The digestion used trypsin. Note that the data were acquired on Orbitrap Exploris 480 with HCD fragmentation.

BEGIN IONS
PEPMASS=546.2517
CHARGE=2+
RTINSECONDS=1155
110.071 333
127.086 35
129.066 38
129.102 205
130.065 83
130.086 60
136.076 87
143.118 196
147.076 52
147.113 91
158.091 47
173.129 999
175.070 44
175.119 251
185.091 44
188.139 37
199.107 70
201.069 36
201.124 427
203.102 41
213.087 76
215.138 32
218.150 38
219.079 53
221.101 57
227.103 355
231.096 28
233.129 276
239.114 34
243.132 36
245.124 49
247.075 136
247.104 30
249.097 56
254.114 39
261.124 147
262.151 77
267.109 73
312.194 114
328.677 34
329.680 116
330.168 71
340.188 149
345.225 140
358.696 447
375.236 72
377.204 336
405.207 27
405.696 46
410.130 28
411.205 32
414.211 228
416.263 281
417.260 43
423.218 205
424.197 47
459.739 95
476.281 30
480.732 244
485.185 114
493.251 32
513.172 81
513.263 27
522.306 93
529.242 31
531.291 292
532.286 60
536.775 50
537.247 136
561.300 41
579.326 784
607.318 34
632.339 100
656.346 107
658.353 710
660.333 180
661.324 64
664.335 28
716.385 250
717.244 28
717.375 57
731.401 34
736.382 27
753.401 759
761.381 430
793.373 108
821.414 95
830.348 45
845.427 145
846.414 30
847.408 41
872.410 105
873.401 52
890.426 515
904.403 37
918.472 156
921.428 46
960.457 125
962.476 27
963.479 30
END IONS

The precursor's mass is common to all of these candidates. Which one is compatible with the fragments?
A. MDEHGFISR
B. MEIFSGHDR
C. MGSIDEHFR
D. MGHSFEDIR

Answer: A, MDEHGFISR.

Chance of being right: 0.99
Annotation:
H immonium 110.071
y1-NH3 158.091
y1 175.119
a2 219.079
y2-NH3 245.124
b2 247.075
y2 262.151
y6++ 358.696
y3 375.236
y7-H2O++ 414.211
y7++ 423.218
y8++ 480.732
a4 485.185
b4 513.172
y4 522.306
prec-H2O++ 537.247
y5 579.326
y6 716.385
b7 830.348
y7 845.427
y8 960.457
Likely co-fragmented peptide: SSPYPTDVAR, 2+, precursor 546.77. Ions: b2 175.070, y3 345.225, y5 561.300, y6 658.353, y7 821.414, y8 918.472